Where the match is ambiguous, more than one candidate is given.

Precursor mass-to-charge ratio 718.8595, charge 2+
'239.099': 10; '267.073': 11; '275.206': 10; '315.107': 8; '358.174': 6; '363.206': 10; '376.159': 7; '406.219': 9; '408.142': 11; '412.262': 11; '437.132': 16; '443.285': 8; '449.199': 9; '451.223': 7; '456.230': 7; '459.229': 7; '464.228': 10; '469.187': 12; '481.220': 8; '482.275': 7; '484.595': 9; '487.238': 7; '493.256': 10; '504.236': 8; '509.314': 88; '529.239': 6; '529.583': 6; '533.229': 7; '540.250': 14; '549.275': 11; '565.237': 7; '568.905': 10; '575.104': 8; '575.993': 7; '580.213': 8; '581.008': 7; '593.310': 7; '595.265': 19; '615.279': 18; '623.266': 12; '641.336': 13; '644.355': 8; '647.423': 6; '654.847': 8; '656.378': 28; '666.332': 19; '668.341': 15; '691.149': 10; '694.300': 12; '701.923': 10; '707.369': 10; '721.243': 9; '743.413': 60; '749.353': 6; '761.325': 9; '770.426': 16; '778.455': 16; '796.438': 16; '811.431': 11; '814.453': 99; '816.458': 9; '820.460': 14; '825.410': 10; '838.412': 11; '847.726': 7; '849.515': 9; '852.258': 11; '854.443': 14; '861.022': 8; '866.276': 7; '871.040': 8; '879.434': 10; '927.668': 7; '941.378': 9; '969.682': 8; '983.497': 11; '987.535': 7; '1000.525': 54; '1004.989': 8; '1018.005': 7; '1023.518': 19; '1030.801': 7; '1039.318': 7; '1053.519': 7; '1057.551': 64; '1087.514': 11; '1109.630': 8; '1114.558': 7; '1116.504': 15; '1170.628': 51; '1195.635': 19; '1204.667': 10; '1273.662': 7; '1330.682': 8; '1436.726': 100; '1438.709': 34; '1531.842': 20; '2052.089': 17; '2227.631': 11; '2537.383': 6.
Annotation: 267.073 (b2), 275.206 (y2), 363.206 (y6-H2O²⁺), 412.262 (y3), 509.314 (y4), 595.265 (a5), 623.266 (b5), 656.378 (y5), 694.300 (b6), 743.413 (y6), 796.438 (y7-H2O), 814.453 (y7), 983.497 (y8-NH3), 1000.525 (y8), 1057.551 (y9), 1170.628 (y10), 1273.662 (y11)
Shortlist:
* YCLGWASFPHKK (confidence 0.99)
Mods: none
Molecular formula: C69H97N17O15S
Precursor error: -1.8 ppm
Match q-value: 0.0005
Organism: Mus musculus
Order not shown by the fragments: none

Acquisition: The biological material was derived from Mus musculus. Neuropeptides in the extracellular space of mouse primary somatosensory cortex were sampled in vivo with a membrane-free silicon nanodialysis probe and analysed by LC-MS (DDA-PASEF discovery, PRM-PASEF targeted). Somatosensory cortex tissue extracts were analysed by DDA to build a spectral library and to compare peptides with local mRNA expression. The analysis was done without digesting the sample with a protease. Acquisition instrument: timsTOF Pro.